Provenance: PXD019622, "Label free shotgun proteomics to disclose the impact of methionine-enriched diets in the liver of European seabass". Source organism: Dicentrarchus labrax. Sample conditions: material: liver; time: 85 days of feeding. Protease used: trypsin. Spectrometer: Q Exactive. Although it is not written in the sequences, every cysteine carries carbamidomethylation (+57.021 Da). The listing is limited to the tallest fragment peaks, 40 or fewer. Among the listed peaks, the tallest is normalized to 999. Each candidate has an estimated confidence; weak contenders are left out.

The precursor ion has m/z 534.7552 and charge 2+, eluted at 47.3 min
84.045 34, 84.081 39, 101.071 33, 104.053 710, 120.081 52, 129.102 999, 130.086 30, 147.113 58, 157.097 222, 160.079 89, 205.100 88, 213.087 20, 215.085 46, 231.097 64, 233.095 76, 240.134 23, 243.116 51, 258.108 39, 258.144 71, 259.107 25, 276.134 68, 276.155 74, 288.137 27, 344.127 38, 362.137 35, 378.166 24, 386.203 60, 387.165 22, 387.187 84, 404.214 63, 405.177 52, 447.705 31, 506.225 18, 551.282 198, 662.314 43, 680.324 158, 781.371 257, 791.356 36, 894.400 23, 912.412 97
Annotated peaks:
y(1) +K 147.11
y(2) +E 276.16
y(3) +Q 404.21
y(4) +F 551.28
y(5) +E 680.32
y(6) +T 781.37
y(7) +M 912.41
b(2) +GV 157.10
b(3) +M 288.14
y(1)-NH3 130.09
y(2)-H2O 258.14
y(3)-H2O 386.20
y(3)-NH3 387.19
y(5)-H2O 662.31
y(7)-H2O 894.40
y(7)-H2O++ 447.71
a(2) 129.10
int. MT-CO 205.10
int. TE-H2O 213.09
int. MT-H2O 215.09
int. TE 231.10
int. MT 233.10
int. QE 258.11
int. FQ 276.13
int. MTE-H2O 344.13
int. MTE 362.14
int. TEF 378.17
int. EFQ-H2O 387.17
int. EFQ 405.18
int. TEFQ 506.23
imm(E-H2O) 84.05
imm(K-NH3) 84.08
imm(Q) 101.07
imm(M) 104.05
imm(F) 120.08
Hits: {"GVMTEFQEK": "almost certain, 99%"}
Chemical formula: C46H73N11O16S
Backbone bonds with an ion: 7 of 8
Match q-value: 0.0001
Protein: UTP--glucose-1-phosphate uridylyltransferase (LOC127355046, A0A8P4GLJ1)
Location: 11-19
Protein's organism: Dicentrarchus labrax
Residues whose order the peaks leave open: G1-V2